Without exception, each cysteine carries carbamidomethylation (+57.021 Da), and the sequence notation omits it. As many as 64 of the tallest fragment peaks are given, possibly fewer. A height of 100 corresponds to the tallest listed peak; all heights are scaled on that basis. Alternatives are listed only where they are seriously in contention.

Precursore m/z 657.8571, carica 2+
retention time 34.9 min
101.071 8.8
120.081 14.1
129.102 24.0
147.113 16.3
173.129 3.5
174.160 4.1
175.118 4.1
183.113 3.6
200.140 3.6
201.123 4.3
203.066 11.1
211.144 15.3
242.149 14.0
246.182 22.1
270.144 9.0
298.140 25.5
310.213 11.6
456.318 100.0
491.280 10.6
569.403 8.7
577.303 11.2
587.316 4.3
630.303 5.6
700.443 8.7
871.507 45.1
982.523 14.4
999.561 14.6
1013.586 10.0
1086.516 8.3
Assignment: DSLQGNMIPIVK (confidence 99%)
Calculated monoisotopic mass: 1313.7013 Da; Matched intensity: 77%; Observed mass: 1313.700 Da
Fragment annotation:
101.071 8.8 = Imm-Q
120.081 14.1 = n/a
129.102 24.0 = y1-H2O
147.113 16.3 = y1
173.129 3.5 = internal SL-CO
174.160 4.1 = n/a
175.118 4.1 = n/a
183.113 3.6 = internal SL-H2O
200.140 3.6 = n/a
201.123 4.3 = internal SL
203.066 11.1 = b2
211.144 15.3 = internal IP
242.149 14.0 = internal LQ
246.182 22.1 = y2
270.144 9.0 = n/a
298.140 25.5 = b3-H2O
310.213 11.6 = internal PIV
456.318 100.0 = y4
491.280 10.6 = n/a
569.403 8.7 = y5
577.303 11.2 = n/a
587.316 4.3 = n/a
630.303 5.6 = n/a
700.443 8.7 = y6
871.507 45.1 = y8
982.523 14.4 = n/a
999.561 14.6 = y9
1013.586 10.0 = n/a
1086.516 8.3 = n/a

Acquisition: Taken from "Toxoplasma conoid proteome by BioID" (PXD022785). Organism(s): Toxoplasma gondii RH. Sample details: strain: RH Δku80 TATi; material: tachyzoites; treatment: biotin; dose: 150 µM; time: 24 h; medium: ED1 medium in human foreskin fibroblasts; extract: streptavidin pulldown. The digestion used trypsin. The data come from Q Exactive.